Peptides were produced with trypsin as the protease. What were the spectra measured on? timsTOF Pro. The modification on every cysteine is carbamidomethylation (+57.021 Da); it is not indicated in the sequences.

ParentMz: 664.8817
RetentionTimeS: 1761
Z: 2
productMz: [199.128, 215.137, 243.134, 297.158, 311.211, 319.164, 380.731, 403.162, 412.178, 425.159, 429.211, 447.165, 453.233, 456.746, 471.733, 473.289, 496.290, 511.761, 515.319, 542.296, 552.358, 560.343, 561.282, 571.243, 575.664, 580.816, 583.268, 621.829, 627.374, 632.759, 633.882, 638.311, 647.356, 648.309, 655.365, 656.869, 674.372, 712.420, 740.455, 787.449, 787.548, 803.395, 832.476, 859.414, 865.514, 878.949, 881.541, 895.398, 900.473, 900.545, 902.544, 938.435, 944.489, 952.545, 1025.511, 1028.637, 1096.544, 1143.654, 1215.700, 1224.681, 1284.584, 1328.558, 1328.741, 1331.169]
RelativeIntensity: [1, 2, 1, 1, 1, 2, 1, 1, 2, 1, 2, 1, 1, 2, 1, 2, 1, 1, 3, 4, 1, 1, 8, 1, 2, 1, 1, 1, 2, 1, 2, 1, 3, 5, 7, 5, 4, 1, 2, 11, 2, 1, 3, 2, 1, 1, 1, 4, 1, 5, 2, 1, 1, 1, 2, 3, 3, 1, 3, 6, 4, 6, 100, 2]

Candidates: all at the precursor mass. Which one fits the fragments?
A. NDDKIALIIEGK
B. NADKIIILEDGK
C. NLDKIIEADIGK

Choice B (NADKIIILEDGK).

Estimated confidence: high, 90%
Fragment annotation: 319.164 [y3] | 412.178 [b4-NH3] | 429.211 [b4] | 542.296 [b5] | 561.282 [y5] | 655.365 [b6] | 674.372 [y6] | 787.449 [y7] | 881.541 [b8] | 900.545 [y8] | 1028.637 [y9] | 1143.654 [y10] | 1328.741 [precursor]